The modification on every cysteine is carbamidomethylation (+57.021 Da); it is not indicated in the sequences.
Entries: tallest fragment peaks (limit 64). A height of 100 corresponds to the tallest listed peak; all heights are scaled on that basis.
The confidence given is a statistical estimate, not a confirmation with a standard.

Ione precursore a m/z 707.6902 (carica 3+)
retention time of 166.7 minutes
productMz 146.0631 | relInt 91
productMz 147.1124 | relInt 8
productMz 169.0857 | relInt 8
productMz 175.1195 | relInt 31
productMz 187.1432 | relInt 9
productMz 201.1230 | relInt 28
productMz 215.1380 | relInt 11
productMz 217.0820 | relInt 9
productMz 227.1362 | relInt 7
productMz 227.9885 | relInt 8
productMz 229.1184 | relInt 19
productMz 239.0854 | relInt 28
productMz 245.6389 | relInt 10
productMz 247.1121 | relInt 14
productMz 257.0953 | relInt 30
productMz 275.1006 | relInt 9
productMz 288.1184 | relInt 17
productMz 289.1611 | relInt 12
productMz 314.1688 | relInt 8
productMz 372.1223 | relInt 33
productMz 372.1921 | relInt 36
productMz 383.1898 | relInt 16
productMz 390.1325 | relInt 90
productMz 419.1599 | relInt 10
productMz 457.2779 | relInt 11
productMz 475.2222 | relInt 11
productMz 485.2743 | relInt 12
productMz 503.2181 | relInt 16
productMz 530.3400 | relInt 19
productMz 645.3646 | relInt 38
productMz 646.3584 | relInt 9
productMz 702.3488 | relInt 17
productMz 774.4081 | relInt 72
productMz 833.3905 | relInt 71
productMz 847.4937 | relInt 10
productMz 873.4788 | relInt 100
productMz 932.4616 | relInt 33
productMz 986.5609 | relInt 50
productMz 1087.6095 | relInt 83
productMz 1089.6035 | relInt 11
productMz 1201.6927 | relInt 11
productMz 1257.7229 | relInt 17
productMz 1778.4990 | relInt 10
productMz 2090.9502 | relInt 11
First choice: (+42.01)-MTDIMTEGITIVEDINKR [high]
Molecular formula: C89H153N23O32S2 | Cleavages seen: 10 of 17 | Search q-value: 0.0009 | Source protein: Syntaxin-binding protein 1 (Stxbp1, O08599) | Position in protein: 47-64
Assigned peaks:
- 175.12: y1
- 530.34: y4
- 645.36: y5
- 774.41: y6
- 873.48: y7
- 986.56: y8
- 1087.61: y9
- 1257.72: y11
- 390.13: b3
- 503.22: b4
- 485.27: y8-NH3++
- 257.10: b2-H2O
- 372.12: b3-H2O
- 146.06: a1
- 247.11: a2
- 475.22: a4
- 187.14: int(IT-CO)
- 201.12: int(DI-CO)
- 215.14: int(IT)
- 217.08: int(TD)
- 229.12: int(DI)
- 288.12: int(TEG)
- 419.16: int(MTEG)

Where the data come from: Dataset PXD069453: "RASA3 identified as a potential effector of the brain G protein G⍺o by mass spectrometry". The sample under study is from Mus musculus. The sample: material: whole brain lysate immunoprecipitate; treatment: anti-Gαo IP, GDP; dose: 100 µM nucleotide; extract: gel plug in-gel tryptic digest. Digestion of the proteins employed trypsin. Mass spectrometer Q Exactive Plus, fragmentation HCD.